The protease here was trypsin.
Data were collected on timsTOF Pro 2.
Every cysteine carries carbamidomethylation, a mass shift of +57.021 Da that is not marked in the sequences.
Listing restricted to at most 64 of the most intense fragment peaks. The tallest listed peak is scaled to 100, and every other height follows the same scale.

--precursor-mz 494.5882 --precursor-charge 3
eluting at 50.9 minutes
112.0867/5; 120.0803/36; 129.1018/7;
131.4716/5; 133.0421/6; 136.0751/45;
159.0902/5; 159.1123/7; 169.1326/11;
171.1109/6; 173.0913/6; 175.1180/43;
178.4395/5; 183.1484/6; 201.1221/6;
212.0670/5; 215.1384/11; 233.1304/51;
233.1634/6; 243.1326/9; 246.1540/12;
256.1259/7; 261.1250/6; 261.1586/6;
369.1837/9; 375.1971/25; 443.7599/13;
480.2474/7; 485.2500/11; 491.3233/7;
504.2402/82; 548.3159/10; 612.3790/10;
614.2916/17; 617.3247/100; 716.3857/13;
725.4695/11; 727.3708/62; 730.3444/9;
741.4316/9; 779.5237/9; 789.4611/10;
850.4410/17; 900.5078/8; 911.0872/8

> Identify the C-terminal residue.
R, arginine.

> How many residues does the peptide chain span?
13 residues in total.

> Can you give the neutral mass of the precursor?
Evaluating 3 × (m/z − 1.00728) gives 1480.743 Da.

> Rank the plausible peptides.
IETATYSVLEEAR
Match confidence: 99%

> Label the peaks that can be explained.
ion	m/z
y5	617.3247
y4	504.2402
immonium Y	136.0751
y1	175.1180
y3	375.1971
y6	716.3857
y2	246.1540
a2	215.1384
b2	243.1326
int. TA	173.0913
immonium R-NH3	112.0867

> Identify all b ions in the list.
b2.

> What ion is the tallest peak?
m/z 617.3247 corresponds to y5, i.e. the last 5 residues (LEEAR), charge 1+.